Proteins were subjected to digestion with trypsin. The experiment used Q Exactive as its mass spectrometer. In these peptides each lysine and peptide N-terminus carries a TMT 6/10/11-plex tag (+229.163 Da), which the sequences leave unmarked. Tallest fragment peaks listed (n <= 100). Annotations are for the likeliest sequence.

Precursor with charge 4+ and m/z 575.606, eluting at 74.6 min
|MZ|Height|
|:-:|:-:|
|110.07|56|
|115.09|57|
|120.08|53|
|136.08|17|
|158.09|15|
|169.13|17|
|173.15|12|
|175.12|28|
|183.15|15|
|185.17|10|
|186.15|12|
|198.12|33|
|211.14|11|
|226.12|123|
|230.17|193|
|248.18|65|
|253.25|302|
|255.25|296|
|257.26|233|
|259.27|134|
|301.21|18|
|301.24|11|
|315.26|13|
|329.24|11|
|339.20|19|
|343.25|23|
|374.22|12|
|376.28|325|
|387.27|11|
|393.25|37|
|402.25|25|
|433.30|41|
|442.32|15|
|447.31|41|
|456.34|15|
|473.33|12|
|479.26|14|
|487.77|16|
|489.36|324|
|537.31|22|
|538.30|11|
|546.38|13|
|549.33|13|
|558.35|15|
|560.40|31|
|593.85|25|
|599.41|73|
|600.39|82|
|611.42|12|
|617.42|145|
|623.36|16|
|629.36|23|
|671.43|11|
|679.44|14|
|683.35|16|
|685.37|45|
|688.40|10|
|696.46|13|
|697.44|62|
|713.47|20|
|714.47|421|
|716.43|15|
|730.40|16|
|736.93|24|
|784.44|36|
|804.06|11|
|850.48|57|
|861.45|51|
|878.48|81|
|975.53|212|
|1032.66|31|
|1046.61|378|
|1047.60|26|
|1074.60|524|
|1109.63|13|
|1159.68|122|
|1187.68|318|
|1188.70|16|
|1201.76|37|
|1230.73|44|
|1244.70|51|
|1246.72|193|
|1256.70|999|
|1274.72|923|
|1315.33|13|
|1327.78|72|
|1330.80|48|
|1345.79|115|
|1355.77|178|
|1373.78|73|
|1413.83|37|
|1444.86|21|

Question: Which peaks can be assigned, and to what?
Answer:
136.08: immonium Y
183.15: IP-CO internal
198.12: PQ-CO internal
211.14: IP internal
226.12: PQ internal
230.17: tag ion
339.20: IPQ internal
374.22: b4++
376.28: y1
479.26: b6-H2O++
489.36: y2
549.33: b2
599.41: y3-H2O
600.39: y3-NH3
617.42: y3
629.36: b3-NH3
696.46: y4-H2O
697.44: y4-NH3
714.47: y4
730.40: b4-NH3
736.93: b11++
850.48: a5
861.45: b5-NH3
878.48: b5
975.53: b6
1074.60: b7
1159.68: a8
1187.68: b8
1246.72: a9
1256.70: b9-H2O
1274.72: b9
1345.79: a10
1355.77: b10-H2O
1373.78: b10

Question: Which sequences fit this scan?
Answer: YRPTMPVISVVIPQLK
Assignment confidence: confident

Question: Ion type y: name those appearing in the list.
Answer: y1, y2, y3 and y4.

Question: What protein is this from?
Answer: Pyruvate kinase (KIW84_064783, A0A9D5A6L6, Pisum sativum), residues 428 to 443.